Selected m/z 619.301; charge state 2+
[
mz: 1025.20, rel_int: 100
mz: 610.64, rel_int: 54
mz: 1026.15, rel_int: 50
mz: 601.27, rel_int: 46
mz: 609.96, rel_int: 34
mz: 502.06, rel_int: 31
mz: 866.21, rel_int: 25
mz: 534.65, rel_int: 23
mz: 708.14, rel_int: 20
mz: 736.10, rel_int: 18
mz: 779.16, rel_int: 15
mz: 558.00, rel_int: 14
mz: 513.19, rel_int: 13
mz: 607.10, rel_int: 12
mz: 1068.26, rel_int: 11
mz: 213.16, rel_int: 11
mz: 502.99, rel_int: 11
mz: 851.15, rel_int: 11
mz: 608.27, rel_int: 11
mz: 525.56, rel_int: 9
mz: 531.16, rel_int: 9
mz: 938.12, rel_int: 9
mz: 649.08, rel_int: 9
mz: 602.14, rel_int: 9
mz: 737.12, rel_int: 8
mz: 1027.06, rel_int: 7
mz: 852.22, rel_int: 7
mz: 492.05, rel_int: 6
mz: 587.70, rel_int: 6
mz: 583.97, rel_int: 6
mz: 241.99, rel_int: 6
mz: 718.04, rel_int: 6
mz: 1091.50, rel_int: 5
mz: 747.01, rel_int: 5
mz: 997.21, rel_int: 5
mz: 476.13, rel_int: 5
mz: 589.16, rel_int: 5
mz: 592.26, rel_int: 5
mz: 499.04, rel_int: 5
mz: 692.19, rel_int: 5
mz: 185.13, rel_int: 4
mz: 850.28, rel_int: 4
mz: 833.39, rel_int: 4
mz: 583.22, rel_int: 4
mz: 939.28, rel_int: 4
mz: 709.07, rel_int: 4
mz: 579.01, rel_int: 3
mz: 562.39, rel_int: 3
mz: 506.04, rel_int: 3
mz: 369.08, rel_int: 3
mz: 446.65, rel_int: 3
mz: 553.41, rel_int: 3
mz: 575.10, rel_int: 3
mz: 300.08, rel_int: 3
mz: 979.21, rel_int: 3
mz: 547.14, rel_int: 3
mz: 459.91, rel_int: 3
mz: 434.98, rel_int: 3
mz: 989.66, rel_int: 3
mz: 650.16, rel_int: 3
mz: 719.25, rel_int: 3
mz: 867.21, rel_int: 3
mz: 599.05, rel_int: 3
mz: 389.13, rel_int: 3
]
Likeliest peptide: LVSSDSFPEEK, probability 99%
Calculated monoisotopic mass: 1236.5874 Da
Taxon: Ceratopteris richardii
Matched peaks:
1025.20 y9+
1026.15 y9+ iso1
609.96 precursor-H2O++
502.06 y4+ or b5+
708.14 a7+
736.10 y6+ or b7+
513.19 y9++
851.15 y7+
938.12 y8+
649.08 y5+
852.22 y7+ iso1
589.16 b6+
939.28 y8+ iso1
369.08 b4-H2O+
300.08 b3+
650.16 y5+ iso1

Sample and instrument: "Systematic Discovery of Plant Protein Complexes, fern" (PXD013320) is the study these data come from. Organism: Ceratopteris richardii. Protein cleavage by trypsin. Source instrument: Orbitrap Fusion. Fragment masses are of low resolution, good to about 0.5 m/z.